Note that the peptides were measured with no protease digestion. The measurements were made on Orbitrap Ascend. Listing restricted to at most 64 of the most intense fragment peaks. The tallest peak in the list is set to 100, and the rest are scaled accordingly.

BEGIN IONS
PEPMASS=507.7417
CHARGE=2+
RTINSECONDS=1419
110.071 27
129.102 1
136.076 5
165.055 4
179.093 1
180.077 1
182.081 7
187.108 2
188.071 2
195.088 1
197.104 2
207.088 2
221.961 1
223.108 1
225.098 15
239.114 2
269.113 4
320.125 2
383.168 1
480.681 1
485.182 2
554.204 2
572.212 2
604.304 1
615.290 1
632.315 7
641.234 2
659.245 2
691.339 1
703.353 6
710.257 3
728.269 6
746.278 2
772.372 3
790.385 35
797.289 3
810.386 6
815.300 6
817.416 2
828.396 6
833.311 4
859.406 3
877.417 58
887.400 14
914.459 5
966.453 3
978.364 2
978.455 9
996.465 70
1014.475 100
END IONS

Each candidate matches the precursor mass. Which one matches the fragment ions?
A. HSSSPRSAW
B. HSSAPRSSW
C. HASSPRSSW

The answer is B, HSSAPRSSW.

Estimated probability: 99%
Fragment ions:
H immonium: 110.071
a2: 197.104
b2-H2O: 207.088
b2: 225.098
b4: 383.168
y5-NH3: 615.290
y5: 632.315
y6: 703.353
y7-H2O: 772.372
y7: 790.385
b8: 810.386
y8-H2O: 859.406
y8: 877.417
p: 1014.475
Probable co-eluting peptide: HTDMSSSSY/2 at m/z 507.70, with y1 182.081, b2 239.114, y2 269.113, b4 485.182, b5 572.212, b6 659.245, b7 746.278, b8 833.311